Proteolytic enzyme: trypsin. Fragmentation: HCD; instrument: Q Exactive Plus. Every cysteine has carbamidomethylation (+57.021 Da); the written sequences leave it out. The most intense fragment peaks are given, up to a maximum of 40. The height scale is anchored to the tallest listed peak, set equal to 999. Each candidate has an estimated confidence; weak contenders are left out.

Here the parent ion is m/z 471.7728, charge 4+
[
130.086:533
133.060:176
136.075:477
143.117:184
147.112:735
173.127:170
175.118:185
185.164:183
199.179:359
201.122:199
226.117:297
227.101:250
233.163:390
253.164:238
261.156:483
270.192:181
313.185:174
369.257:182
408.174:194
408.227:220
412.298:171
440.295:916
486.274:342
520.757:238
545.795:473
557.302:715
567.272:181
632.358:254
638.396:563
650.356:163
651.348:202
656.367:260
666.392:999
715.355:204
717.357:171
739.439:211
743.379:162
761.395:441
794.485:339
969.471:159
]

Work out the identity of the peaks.
  666.392 b6
  440.295 b4
  147.112 y1
  638.396 a6
  130.086 y1-NH3
  261.156 y2
  545.795 y9²⁺
  794.485 b7
  227.101 int PE
  253.164 b2-NH3
  408.227 y3
  369.257 b3
  270.192 b2
  313.185 int KPS
  412.298 a4
  650.356 y5

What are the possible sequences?
LRVAPEKPSKQELFNK [very high]

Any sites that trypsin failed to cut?
n = 2; after R2 and K10.

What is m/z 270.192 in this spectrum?
The peak at m/z 270.192 comes from b2, that is, the first 2 residues (LR), charge 1+.

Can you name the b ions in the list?
b2, b3, b4, b6 and b7.

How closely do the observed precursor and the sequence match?
The computed m/z is 471.7730; the error is therefore -0.4 ppm.